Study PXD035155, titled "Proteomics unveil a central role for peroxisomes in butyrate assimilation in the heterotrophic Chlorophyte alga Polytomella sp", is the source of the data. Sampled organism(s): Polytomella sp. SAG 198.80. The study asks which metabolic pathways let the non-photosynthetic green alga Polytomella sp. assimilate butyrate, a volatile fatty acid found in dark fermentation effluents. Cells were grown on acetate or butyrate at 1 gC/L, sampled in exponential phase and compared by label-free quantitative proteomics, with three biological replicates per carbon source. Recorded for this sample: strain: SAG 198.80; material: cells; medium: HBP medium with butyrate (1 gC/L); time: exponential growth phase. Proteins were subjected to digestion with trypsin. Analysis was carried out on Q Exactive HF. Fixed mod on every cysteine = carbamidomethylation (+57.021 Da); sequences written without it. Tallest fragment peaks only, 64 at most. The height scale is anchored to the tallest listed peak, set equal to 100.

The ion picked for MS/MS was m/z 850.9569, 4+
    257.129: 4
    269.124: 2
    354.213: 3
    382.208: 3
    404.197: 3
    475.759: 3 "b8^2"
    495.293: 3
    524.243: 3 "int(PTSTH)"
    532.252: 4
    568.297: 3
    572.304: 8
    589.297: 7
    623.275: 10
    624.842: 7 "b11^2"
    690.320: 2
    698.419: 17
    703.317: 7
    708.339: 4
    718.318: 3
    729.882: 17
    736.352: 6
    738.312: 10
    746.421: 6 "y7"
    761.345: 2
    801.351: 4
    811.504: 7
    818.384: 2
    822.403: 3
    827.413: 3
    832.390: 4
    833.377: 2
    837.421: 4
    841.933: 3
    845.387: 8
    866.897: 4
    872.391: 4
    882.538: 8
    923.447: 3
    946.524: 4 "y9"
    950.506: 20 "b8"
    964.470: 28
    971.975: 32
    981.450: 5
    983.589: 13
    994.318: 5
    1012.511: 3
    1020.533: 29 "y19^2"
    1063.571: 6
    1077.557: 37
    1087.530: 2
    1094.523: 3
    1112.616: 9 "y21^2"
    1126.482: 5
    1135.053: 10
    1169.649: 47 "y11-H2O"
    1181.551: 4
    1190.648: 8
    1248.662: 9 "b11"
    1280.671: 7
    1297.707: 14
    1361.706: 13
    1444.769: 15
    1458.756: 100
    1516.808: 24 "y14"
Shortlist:
#1 IPEHVFQVINALPTSTHPMTQLSIGVMALQK, probability 60%
Apparently also in the isolation window: LQPGNILLLDFDEGR/2 at m/z 850.45, with 623.275 -> y5, 964.470 -> y8, 1077.557 -> y9, 1361.706 -> y12, 1458.756 -> y13